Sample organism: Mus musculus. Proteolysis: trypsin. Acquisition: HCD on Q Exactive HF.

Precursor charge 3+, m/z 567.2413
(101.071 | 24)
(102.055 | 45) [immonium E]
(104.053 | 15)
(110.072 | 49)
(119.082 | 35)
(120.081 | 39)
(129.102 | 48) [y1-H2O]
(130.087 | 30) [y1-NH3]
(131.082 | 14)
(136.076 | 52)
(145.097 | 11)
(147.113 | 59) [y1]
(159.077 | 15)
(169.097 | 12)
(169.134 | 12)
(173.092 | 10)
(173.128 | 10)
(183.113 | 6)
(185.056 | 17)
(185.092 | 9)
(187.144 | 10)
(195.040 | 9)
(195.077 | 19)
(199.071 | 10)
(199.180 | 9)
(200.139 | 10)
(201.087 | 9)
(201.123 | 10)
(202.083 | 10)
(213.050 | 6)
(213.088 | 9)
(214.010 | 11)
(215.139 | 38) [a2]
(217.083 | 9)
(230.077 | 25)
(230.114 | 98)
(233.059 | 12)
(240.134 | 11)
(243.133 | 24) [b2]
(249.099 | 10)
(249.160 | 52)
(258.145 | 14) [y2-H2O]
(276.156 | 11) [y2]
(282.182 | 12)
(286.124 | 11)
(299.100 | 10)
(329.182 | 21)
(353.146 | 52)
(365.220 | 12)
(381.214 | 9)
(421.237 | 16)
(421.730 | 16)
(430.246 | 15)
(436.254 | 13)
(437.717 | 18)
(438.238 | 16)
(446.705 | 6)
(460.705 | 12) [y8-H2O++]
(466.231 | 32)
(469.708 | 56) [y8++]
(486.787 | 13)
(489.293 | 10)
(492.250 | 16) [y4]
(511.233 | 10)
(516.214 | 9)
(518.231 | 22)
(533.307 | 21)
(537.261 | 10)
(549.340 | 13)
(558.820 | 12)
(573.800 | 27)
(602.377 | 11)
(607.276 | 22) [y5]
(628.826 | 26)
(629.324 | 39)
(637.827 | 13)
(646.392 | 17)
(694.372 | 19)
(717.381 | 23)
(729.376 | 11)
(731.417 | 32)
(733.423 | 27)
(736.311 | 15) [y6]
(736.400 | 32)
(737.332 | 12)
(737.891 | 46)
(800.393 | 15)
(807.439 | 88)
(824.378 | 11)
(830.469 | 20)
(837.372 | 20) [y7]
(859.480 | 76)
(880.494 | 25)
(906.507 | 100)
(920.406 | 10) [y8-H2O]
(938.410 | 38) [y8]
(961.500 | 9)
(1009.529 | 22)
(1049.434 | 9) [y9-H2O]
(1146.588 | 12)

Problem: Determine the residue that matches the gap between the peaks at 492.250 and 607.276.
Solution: Observed difference: 115.026. Matching residue: aspartate (D). Residue mass: 115.027.

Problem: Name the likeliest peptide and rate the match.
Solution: {"IECESAETTEDCIEK": "very high, 99%"}

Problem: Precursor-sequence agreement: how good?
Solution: The calculated m/z is 567.2394, so the error is +3.3 ppm.

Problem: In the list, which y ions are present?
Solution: y1, y2, y4, y5, y6, y7 and y8.

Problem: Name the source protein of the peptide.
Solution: Serotransferrin (Tf, Q921I1), residues 384 to 398; it is shared, with other genes numbering 1.

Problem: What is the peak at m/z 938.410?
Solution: The ion at m/z 938.410 is y8, corresponding to the last 8 residues (TTEDCIEK), charge 1+.